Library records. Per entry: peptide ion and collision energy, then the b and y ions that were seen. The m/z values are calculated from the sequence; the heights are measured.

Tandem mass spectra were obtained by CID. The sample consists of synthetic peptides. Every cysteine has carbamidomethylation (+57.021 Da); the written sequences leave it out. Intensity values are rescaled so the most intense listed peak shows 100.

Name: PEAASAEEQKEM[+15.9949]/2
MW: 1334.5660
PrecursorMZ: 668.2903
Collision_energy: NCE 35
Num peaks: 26
227.103 30 b2
295.096 27 y2
298.140 55 b3
369.177 30 b4
405.171 8 y6(2+)
423.191 20 y3
456.209 18 b5
484.205 5 y8(2+)
521.246 9 b10(2+)
527.246 41 b6
551.249 35 y4
555.243 14 y10(2+)
585.767 30 b11(2+)
619.764 22 y11(2+)
656.289 49 b7
680.292 39 y5
785.331 28 b8
809.335 100 y6
880.372 58 y7
913.390 32 b9
967.404 95 y8
1038.441 41 y9
1041.485 41 b10
1109.478 74 y10
1170.527 23 b11
1238.521 15 y11

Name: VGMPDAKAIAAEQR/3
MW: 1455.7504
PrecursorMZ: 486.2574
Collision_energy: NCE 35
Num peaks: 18
288.138 8 b3
303.178 2 y2
385.190 1 b4
432.220 5 y3
442.239 4 b9(2+)
477.758 6 b10(2+)
479.277 13 y9(2+)
500.217 2 b5
503.257 7 y4
513.276 2 b11(2+)
571.254 2 b6
574.294 11 y5
577.797 1 b12(2+)
585.317 100 y11(2+)
650.838 13 y12(2+)
679.348 23 y13(2+)
770.387 2 b8
883.471 2 b9

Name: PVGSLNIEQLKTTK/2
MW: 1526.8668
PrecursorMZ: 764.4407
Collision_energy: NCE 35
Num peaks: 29
248.160 4 y2
254.150 4 b3
341.182 8 b4
349.208 23 y3
454.266 7 b5
477.303 15 y4
537.811 5 y9(2+)
568.309 8 b6
590.387 14 y5
594.353 3 y10(2+)
637.869 9 y11(2+)
640.864 3 b12(2+)
666.380 100 y12(2+)
681.393 17 b7
691.388 13 b13(2+)
715.914 30 y13(2+)
718.446 15 y6
810.436 8 b8
847.488 41 y7
938.494 8 b9
960.572 22 y8
1051.578 16 b10
1074.615 46 y9
1179.673 22 b11
1187.699 17 y10
1274.731 5 y11
1280.721 8 b12
1331.753 24 y12
1381.769 5 b13

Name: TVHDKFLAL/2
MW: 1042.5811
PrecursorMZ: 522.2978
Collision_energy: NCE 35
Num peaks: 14
201.123 5 b2
203.139 3 y2
338.182 7 b3
421.232 3 b7(2+)
422.240 100 y7(2+)
453.209 3 b4
456.751 28 b8(2+)
471.774 3 y8(2+)
581.304 1 b5
591.386 3 y5
706.413 13 y6
841.457 5 b7
843.472 8 y7
912.494 3 b8

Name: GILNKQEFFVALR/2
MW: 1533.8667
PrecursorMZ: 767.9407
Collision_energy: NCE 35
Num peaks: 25
171.113 3 b2
284.197 3 b3
288.203 3 y2
359.240 13 y3
398.240 3 b4
458.309 10 y4
526.335 4 b5
569.324 14 y9(2+)
605.377 17 y5
626.346 30 y10(2+)
654.393 12 b6
682.888 53 y11(2+)
739.430 5 y12(2+)
752.445 29 y6
783.436 5 b7
881.488 46 y7
930.504 5 b8
1009.547 100 y8
1077.573 5 b9
1137.641 19 y9
1176.641 8 b10
1247.678 3 b11
1251.684 15 y10
1360.762 5 b12
1364.769 2 y11

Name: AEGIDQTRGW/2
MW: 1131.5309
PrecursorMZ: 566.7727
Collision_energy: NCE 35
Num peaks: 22
201.087 17 b2
205.097 9 y1
258.108 19 b3
262.119 17 y2
371.193 17 b4
381.680 3 y6(2+)
418.220 17 y3
436.217 1 b8(2+)
438.222 2 y7(2+)
464.728 4 b9(2+)
466.733 24 y8(2+)
486.219 15 b5
519.267 30 y4
531.254 6 y9(2+)
614.278 6 b6
647.326 26 y5
715.326 4 b7
762.353 100 y6
871.427 28 b8
875.437 7 y7
928.448 16 b9
932.458 48 y8

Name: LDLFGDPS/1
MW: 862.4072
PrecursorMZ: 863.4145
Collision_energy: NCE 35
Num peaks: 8
342.202 4 b3
489.271 7 b4
522.219 5 y5
546.292 3 b5
635.304 7 y6
661.319 100 b6
750.330 1 y7
758.372 25 b7

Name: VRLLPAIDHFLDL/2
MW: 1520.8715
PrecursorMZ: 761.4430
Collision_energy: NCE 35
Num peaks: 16
369.261 1 b3
482.345 13 b4
507.281 2 y4
508.306 37 b9(2+)
581.840 58 b10(2+)
638.382 44 b11(2+)
644.340 7 y5
650.435 7 b6
695.896 100 b12(2+)
763.519 2 b7
872.451 2 y7
878.546 24 b8
1015.605 12 b9
1040.541 13 y9
1162.673 2 b10
1266.709 2 y11

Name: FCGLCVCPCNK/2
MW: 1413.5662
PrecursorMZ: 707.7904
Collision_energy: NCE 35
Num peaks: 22
261.156 4 y2
308.106 20 b2
339.639 4 y5(2+)
365.128 18 b3
389.173 2 y6(2+)
421.186 3 y3
469.188 2 y7(2+)
478.212 17 b4
518.239 100 y4
525.730 2 y8(2+)
554.241 2 y9(2+)
638.242 9 b5
678.270 74 y5
737.311 32 b6
777.338 30 y6
897.342 44 b7
937.369 75 y7
994.394 2 b8
1050.453 9 y8
1107.474 69 y9
1154.425 6 b9
1268.468 4 b10

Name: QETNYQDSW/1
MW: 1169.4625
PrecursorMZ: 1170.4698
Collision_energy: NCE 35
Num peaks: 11
407.156 16 y3
473.199 8 b4
535.215 44 y4
636.262 44 b5
698.278 44 y5
764.321 40 b6
812.321 28 y6
879.348 100 b7
913.369 92 y7
966.380 88 b8
1042.411 8 y8

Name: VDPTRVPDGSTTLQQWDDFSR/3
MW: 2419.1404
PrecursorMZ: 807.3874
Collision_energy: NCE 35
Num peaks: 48
262.151 9 y2
312.155 2 b3
383.216 4 b7(2+)
409.219 14 y3
413.203 2 b4
469.241 2 b9(2+)
477.209 7 y7(2+)
512.757 2 b10(2+)
524.246 25 y4
541.239 11 y8(2+)
563.280 11 b11(2+)
569.304 11 b5
597.781 7 y9(2+)
613.804 16 b12(2+)
639.273 58 y5
648.304 11 y10(2+)
668.373 28 b6
670.346 51 b13(2+)
698.828 7 y11(2+)
734.376 47 b14(2+)
742.344 7 y12(2+)
765.425 2 b7
770.855 12 y13(2+)
798.405 70 b15(2+)
825.353 84 y6
828.368 2 y14(2+)
876.895 40 y15(2+)
880.452 12 b8
891.444 47 b16(2+)
926.429 11 y16(2+)
937.474 9 b9
948.958 28 b17(2+)
953.411 100 y7
1004.480 4 y17(2+)
1006.471 19 b18(2+)
1024.506 9 b10
1055.003 5 y18(2+)
1080.006 14 b19(2+)
1081.470 75 y8
1103.530 63 y19(2+)
1123.522 16 b20(2+)
1125.553 14 b11
1161.043 5 y20(2+)
1194.554 16 y9
1226.601 7 b12
1295.601 5 y10
1339.685 14 b13
1467.744 9 b14

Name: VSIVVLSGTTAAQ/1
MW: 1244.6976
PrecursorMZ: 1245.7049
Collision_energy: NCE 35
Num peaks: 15
399.260 1 b4
498.329 1 b5
548.267 4 y6
611.413 5 b6
635.299 14 y7
698.445 7 b7
748.384 20 y8
755.466 5 b8
847.452 11 y9
856.514 9 b9
946.520 7 y10
957.562 8 b10
1028.599 49 b11
1059.604 3 y11
1099.636 100 b12

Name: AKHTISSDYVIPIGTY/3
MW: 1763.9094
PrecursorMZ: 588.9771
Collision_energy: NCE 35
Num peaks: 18
182.081 6 y1
283.129 2 y2
340.150 3 y3
420.714 6 b8(2+)
453.234 2 y4
502.246 11 b9(2+)
550.287 14 y5
551.330 18 b5
608.322 32 b11(2+)
656.848 6 b12(2+)
663.371 2 y6
713.390 36 b13(2+)
741.901 15 b14(2+)
783.396 8 y14(2+)
792.425 100 b15(2+)
840.421 1 b8
1003.484 1 b9
1102.553 1 b10

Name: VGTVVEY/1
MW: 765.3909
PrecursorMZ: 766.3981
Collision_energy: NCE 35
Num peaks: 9
258.145 5 b3
311.124 15 y2
357.213 34 b4
410.192 22 y3
456.282 70 b5
509.261 4 y4
585.324 100 b6
610.308 5 y5
667.330 2 y6